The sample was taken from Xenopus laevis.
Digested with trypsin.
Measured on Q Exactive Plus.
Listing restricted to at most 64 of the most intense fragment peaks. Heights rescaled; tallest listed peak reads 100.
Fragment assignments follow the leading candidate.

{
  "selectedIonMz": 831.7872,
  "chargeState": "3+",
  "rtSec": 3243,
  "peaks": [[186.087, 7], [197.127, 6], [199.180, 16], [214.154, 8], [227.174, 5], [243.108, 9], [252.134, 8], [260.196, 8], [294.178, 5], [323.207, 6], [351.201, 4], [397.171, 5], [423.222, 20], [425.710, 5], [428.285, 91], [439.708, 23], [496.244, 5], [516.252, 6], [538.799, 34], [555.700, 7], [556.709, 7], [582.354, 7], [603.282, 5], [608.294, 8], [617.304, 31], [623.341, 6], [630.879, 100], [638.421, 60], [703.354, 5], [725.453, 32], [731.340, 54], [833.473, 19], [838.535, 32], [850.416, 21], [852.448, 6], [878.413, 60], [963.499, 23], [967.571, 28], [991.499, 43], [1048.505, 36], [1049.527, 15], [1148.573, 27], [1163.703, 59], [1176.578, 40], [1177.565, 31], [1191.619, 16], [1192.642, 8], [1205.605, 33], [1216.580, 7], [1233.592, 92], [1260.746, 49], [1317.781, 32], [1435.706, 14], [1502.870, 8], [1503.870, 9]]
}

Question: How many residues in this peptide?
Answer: A total of 24 residues.

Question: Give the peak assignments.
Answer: y12++ 630.88 | b12+ 1233.59 | y4+ 428.29 | b8+ 878.41 | y6+ 638.42 | y11+ 1163.70 | b7+ 731.34 | y12+ 1260.75 | b9+ 991.50 | b11+ 1176.58 | b10+ 1048.51 | a12+ 1205.61 | y7+ 725.45 | y8+ 838.54 | y13+ 1317.78 | b12++ 617.30 | y9+ 967.57 | a11+ 1148.57 | b8++ 439.71 | a9+ 963.50 | a8+ 850.42 | internal-PPVE 423.22 | internal-GQG 243.11 | y2+ 260.20 | b12-H2O++ 608.29 | internal-GPP 252.13 | internal-QG 186.09 | b12-NH3+ 1216.58 | y11++ 582.35 | b5+ 516.25 | internal-PPVELS 623.34 | internal-PV 197.13 | internal-PPV 294.18 | b6+ 603.28 | b9++ 496.24 | internal-GPPV 351.20

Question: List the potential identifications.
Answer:
1. RSQGSSQFLGQGPPVELSPLPALK (almost certain, 99%)

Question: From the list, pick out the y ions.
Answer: y2, y4, y6, y7, y8, y9, y11, y12 and y13.